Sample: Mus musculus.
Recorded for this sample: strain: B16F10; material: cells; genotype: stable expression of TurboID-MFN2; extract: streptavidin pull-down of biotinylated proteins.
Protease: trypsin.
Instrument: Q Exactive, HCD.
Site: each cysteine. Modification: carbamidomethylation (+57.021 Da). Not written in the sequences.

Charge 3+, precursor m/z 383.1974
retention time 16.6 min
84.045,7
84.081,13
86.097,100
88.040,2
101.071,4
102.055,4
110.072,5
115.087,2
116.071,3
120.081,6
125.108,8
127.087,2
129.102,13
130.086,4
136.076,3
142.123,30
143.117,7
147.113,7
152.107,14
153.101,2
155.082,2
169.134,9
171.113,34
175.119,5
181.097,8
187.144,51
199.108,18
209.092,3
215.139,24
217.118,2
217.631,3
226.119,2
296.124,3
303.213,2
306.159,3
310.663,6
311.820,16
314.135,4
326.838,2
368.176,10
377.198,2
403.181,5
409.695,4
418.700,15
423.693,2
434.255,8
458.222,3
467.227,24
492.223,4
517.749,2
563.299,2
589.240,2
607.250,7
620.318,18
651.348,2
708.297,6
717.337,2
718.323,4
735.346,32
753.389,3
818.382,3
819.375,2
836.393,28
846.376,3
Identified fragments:
m/z 147.11: y(1)
m/z 303.21: y(2)
m/z 434.26: y(3)
m/z 217.63: y(3) 2+
m/z 563.30: y(4)
m/z 620.32: y(5)
m/z 310.66: y(5) 2+
m/z 735.35: y(6)
m/z 368.18: y(6) 2+
m/z 836.39: y(7)
m/z 418.70: y(7) 2+
m/z 467.23: y(8) 2+
m/z 311.82: y(8) 3+
m/z 517.75: y(9) 2+
m/z 215.14: b(2)
m/z 129.10: y(1)-H2O
m/z 130.09: y(1)-NH3
m/z 717.34: y(6)-H2O
m/z 718.32: y(6)-NH3
m/z 818.38: y(7)-H2O
m/z 409.70: y(7)-H2O 2+
m/z 458.22: y(8)-H2O 2+
m/z 187.14: a(2)
m/z 377.20: precursor-H2O 3+
m/z 171.11: TP-CO internal
m/z 181.10: TP-H2O internal
m/z 199.11: TP internal
m/z 296.12: PTN(+0.98)-H2O internal
m/z 314.14: PTN(+0.98) internal
m/z 84.05: imm(E-H2O)
m/z 84.08: imm(K-NH3)
m/z 86.10: imm(L/I)
m/z 102.06: imm(E)
Best match: LTPTN(+0.98)GEMRK (confidence 99%)
Formula: C47H82N14O17S
Calculated monoisotopic mass: 1146.5703 Da
Mass error: +0.1 ppm
Protein match: ATP-binding cassette sub-family F member 1 (Abcf1, Q6P542)
Protein's organism: Mus musculus
Order not fixed by the main ion series: none